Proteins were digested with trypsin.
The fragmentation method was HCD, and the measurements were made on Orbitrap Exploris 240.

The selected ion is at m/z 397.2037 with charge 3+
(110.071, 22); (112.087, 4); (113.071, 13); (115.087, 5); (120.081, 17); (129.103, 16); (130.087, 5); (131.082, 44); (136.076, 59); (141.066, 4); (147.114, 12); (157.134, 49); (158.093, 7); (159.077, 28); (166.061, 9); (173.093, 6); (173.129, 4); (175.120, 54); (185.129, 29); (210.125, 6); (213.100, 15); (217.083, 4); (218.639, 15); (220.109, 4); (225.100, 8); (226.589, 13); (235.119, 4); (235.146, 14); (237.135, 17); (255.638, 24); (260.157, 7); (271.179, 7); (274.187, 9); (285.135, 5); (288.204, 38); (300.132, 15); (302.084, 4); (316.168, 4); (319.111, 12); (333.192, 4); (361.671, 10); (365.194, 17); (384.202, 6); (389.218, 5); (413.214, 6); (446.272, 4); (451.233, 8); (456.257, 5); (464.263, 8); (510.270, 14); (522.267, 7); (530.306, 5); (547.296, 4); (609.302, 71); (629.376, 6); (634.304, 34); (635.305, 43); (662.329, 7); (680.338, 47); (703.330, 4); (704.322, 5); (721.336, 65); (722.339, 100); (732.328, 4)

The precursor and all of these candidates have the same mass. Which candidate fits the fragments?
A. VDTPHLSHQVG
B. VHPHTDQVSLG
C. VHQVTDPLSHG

The answer is C. Matching b and y ions: 0 for A, 1 for B and 9 for C.

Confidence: almost certain
Fragment ions: 110.07 [imm(H)]; 213.10 [y2+]; 237.14 [b2+]; 255.64 [y5++]; 300.13 [y3+]; 365.19 [b3+]; 413.21 [y4+]; 464.26 [b4+]; 510.27 [y5+]; 547.30 [b5-H2O+]; 662.33 [b6-H2O+]; 680.34 [b6+]